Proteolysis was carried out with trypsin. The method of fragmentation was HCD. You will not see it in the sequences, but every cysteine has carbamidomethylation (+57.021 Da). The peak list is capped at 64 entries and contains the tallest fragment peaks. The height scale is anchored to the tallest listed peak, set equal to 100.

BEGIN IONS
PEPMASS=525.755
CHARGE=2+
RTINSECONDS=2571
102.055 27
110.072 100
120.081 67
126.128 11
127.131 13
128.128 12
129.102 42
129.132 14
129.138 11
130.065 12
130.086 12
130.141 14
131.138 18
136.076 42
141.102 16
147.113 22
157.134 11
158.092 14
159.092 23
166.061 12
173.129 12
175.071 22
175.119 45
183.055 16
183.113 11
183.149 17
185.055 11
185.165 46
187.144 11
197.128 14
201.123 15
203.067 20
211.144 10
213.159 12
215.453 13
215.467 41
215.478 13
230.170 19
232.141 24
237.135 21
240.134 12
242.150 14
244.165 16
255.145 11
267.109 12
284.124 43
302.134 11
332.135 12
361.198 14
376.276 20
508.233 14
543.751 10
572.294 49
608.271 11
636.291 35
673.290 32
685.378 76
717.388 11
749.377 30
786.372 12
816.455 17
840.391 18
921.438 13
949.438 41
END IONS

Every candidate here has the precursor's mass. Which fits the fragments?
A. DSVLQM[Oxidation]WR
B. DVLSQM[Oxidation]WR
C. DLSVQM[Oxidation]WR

Selected: A, DSVLQM[Oxidation]WR. How many b and y ions does each candidate match? 7 for A, 4 for B and 4 for C.

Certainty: very strong, 99%
Assignments: 158.092 -> y1-NH3, 159.092 -> imm. W, 175.071 -> a2, 175.119 -> y1, 185.055 -> b2-H2O, 203.067 -> b2, 284.124 -> b3-H2O, 302.134 -> b3, 361.198 -> y2, 508.233 -> y3, 572.294 -> y4-CH4SO, 636.291 -> y4, 673.290 -> b6-NH3, 685.378 -> y5-CH4SO, 749.377 -> y5